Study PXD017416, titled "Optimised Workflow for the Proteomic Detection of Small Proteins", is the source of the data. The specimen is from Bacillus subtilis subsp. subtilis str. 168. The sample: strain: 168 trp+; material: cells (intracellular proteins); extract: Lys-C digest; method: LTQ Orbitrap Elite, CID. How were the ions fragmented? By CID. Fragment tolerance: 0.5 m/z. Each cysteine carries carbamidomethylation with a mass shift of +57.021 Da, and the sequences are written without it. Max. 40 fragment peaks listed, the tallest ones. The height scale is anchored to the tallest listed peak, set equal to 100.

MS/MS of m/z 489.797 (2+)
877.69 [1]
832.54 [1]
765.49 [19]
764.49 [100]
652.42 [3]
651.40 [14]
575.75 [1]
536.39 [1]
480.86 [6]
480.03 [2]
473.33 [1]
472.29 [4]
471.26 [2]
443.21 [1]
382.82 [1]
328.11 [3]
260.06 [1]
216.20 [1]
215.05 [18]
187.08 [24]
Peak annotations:
a(2): 187.08
b(2): 215.05
b(3): 328.11
precursor-H2O++: 480.86
y(5): 651.40
y(5) iso1: 652.42
y(6): 764.49
y(6) iso1: 765.49
b(7): 832.54
Shortlist: {"TLIDYLLK": "99%"}
Modified residues: none; Molecular formula: C47H79N9O13; Intensity explained: 92%; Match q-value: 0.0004; Source protein: 4-hydroxy-tetrahydrodipicolinate synthase (dapA, Q04796); Position in protein: 27-34; Protein's organism: Bacillus subtilis; Measured neutral mass: 977.579 Da; Cleavage: one end was not made by the enzyme; Order not fixed by the main ion series: T1-L2, D4-L7